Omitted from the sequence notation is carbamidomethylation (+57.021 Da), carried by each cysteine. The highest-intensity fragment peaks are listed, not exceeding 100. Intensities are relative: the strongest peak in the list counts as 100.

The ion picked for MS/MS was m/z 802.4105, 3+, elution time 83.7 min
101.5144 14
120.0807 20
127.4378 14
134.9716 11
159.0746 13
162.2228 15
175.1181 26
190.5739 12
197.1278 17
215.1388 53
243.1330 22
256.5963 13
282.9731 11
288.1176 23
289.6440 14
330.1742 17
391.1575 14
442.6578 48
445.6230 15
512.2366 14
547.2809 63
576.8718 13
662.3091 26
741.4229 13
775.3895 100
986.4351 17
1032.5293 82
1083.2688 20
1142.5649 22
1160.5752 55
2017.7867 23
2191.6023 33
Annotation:
* 175.1181 = y1 +R
* 547.2809 = y5
* 662.3091 = y6 +D
* 775.3895 = y7 +L
* 1032.5293 = y10 +GTV
* 1160.5752 = y12 +GA
* 243.1330 = b2 +EL
* 330.1742 = y3-17
* 1142.5649 = y12-18
* 512.2366 = b5-18
* 215.1388 = a2
* 159.0746 = int GT
* 288.1176 = int SEA
* 391.1575 = int FGAD
* 120.0807 = F immonium
Proposed peptide: ELSEAFGADVLLGAGTVLDAETAR
Confidence: 90%
Other possibilities: nothing close
Mods: none
Elemental formula: C104H169N27O38
Theoretical neutral mass: 2404.2122 Da
Cleavages seen: 7 of 23
Observed mass: 2404.210 Da

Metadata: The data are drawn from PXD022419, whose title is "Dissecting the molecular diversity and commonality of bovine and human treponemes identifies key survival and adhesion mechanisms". Sample details: material: cell pellet. Protein digestion was performed with trypsin. The instrument used was Q Exactive.